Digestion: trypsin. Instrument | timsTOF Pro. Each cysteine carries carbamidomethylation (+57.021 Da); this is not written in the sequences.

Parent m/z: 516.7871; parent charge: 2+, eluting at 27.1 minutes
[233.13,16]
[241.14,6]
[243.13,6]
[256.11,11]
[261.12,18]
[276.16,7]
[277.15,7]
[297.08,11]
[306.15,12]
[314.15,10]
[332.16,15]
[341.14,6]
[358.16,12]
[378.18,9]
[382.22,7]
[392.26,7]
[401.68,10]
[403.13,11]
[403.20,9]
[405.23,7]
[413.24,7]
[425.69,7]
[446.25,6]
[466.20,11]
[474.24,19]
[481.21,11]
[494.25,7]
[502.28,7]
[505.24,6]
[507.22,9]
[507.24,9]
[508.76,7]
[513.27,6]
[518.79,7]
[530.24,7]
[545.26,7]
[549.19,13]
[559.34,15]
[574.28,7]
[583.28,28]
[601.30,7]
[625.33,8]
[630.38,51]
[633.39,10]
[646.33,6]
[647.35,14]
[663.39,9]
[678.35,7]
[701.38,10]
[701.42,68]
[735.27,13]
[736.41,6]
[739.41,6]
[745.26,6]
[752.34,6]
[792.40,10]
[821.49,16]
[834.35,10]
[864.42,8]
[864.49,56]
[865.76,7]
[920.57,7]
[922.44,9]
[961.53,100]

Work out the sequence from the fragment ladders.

Precursor m/z 516.7871, charge 2+, neutral mass 1031.560 Da.

The y series goes from the C-terminus, and its starting value is water plus a proton (19.018):
y2 276.16: +257.14 = a gap (could be E + K, or R + T, in either order)
y 559.34: +283.18 = residues left unassigned
y 630.38: +71.04 = A
y 701.42: +71.04 = A
y 864.49: +163.07 = Y
y 961.53: +97.04 = P
Subtracting the last y ion from MH+: 71.04 = A

b ladder, starting at 1.007 for a proton, read from the N-terminus:
b 332.16: +331.15 = residues left unassigned
b 403.20: +71.04 = A
b 474.24: +71.04 = A
b 545.26: +71.02 = A

b 545.26 plus y 276.16 differs from the neutral mass plus two protons by 212.15 = a gap (could be L/I + V, in either order)

These singly charged ions give only part of the sequence: APYAAA<gap 212.15><gap 257.14>.

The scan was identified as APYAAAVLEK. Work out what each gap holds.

VL accounts for the 212.15 gap (calc. 212.152).
EK accounts for the 257.14 gap (calc. 257.138).
The whole peptide comes to 1031.565 Da, against 1031.560 measured.

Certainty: confident
Fragment ions: 961.53 y9, 701.42 y7, 864.49 y8, 630.38 y6, 474.24 b5, 261.12 int. PY, 559.34 y5, 332.16 b3, 314.15 b3-H2O, 403.20 b4, 276.16 y2, 545.26 b6, 413.24 int. AVLE, 739.41 b8-H2O